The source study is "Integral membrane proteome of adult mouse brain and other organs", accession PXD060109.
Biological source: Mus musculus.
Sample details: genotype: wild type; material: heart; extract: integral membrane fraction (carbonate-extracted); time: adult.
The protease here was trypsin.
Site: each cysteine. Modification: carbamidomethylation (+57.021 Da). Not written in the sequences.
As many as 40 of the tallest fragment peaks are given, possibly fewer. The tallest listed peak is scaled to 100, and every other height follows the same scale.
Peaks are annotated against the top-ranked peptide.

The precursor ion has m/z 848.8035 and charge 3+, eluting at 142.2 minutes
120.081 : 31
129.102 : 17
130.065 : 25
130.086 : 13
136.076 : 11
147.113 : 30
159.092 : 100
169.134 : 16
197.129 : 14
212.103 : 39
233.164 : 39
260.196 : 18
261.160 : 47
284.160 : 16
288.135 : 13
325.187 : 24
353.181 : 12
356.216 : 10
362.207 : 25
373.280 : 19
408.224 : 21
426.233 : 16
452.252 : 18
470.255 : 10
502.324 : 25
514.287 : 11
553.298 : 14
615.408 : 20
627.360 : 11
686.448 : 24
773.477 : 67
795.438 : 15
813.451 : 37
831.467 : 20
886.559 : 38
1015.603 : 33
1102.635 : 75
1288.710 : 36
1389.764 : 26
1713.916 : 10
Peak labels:
| m/z | ion |
|---|---|
| 159.092 | immonium W |
| 1102.635 | y10 |
| 773.477 | y7 |
| 261.160 | b2 |
| 233.164 | a2 |
| 212.103 | internal-PN |
| 886.559 | y8 |
| 813.451 | b8-H2O |
| 1288.710 | y11 |
| 1015.603 | y9 |
| 120.081 | immonium F |
| 147.113 | y1 |
| 1389.764 | y12 |
| 502.324 | y4 |
| 362.207 | b3 |
| 325.187 | internal-PNI |
| 686.448 | y6 |
| 615.408 | y5 |
| 831.467 | b8 |
| 373.280 | y3 |
| 260.196 | y2 |
| 129.102 | y1-H2O |
| 284.160 | internal-PVS |
| 426.233 | internal-PNIT |
| 169.134 | internal-PV-CO |
| 197.129 | internal-PV |
| 130.086 | y1-NH3 |
| 288.135 | internal-TW |
| 356.216 | internal-LEL |
Match: LFTPVSSVPNITWSELSALELLK, probability 0.99
Precursor error: -0.0 ppm
Matched intensity: 85%
Bonds covered: 15 of 22
Measured neutral mass: 2543.389 Da